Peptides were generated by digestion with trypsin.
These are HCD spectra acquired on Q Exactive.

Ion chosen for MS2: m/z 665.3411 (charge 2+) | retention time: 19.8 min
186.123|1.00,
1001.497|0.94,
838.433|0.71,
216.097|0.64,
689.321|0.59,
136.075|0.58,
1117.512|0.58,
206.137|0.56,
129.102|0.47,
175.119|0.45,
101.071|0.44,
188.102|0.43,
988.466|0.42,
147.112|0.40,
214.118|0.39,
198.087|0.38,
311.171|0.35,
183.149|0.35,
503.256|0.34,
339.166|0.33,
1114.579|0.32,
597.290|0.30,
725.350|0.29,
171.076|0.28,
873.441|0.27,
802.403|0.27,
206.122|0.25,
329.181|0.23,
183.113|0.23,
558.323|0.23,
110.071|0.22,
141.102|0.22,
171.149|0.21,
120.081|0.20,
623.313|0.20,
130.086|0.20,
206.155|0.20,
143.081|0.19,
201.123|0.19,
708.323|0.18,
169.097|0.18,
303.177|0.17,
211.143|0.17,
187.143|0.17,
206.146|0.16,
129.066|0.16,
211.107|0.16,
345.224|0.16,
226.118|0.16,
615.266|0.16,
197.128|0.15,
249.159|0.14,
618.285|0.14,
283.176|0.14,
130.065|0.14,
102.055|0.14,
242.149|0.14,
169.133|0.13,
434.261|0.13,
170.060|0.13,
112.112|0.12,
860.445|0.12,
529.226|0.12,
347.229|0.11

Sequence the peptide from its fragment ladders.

For precursor m/z 665.3411 and charge 2+: neutral mass 1328.668 Da.

For the y series, read from the C-terminus and start from water plus a proton (19.018):
y1 147.112: +128.094 = K
y3 347.229: +200.117 = a gap, perhaps L/I + S, or T + V
y4 434.261: +87.032 = S
y5 597.290: +163.029 = M(+31.99)
y6 725.350: +128.060 = Q
y7 838.433: +113.083 = L/I
y8 1001.497: +163.064 = Y
y9 1114.579: +113.082 = L/I
Subtract the last y ion from the whole peptide (MH+): 215.10 = a gap, perhaps N + T, or Q + S

From the N-terminus, the b series, with one proton (1.007) as its origin:
b2 216.097: +215.090 = a gap, perhaps N + T, or Q + S
b3 329.181: +113.084 = L/I

Combined: [215.090 Da]LYLQM(+31.99)S[200.117 Da]K. These steps give only the mass of each gap. I and L are not distinguished.

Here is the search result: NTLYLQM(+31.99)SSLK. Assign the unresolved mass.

- NT: calculated 215.091, observed 215.090
- SL: calculated 200.116, observed 200.117
Peptide mass: 1328.665 Da (calculated).

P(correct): 0.90
Peak assignments: 101.071: Imm-Q, 129.102: y1-H2O, 130.086: y1-NH3, 136.075: Imm-Y, 147.112: y1, 188.102: a2, 198.087: b2-H2O, 216.097: b2, 311.171: b3-H2O, 329.181: b3, 347.229: y3, 434.261: y4, 597.290: y5, 708.323: y6-NH3, 725.350: y6, 838.433: y7, 1001.497: y8, 1114.579: y9